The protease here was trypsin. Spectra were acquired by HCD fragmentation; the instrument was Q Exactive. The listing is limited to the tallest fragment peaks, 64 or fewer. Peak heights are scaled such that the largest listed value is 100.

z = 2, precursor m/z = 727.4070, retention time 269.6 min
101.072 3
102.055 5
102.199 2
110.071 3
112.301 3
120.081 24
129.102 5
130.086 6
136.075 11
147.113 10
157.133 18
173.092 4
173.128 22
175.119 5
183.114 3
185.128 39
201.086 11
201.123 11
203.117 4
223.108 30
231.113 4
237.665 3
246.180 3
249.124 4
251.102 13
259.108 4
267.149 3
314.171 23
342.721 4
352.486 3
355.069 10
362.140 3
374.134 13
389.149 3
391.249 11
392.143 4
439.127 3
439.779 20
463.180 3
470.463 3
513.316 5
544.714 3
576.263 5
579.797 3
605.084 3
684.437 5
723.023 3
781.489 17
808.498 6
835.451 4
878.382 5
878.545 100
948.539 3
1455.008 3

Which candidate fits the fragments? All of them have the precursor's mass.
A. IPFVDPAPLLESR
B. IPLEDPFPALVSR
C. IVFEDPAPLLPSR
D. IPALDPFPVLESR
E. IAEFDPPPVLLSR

The answer is E. b and y ions matched: 1 for A, 1 for B, 1 for C, 1 for D and 10 for E.

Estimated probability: 99%
Assigned peaks: 878.545 y8; 185.128 b2; 120.081 Imm-F; 314.171 b3; 173.128 int. LS-CO; 439.779 y8^2; 157.133 a2; 781.489 y7; 374.134 int. EFD-H2O; 201.086 int. AE; 201.123 int. LS; 391.249 y7^2; 576.263 b5; 684.437 y6; 175.119 y1; 102.055 Imm-E; 342.721 y6^2; 173.092 int. AE-CO; 392.143 int. EFD; 463.180 int. AEFD; 183.114 int. LS-H2O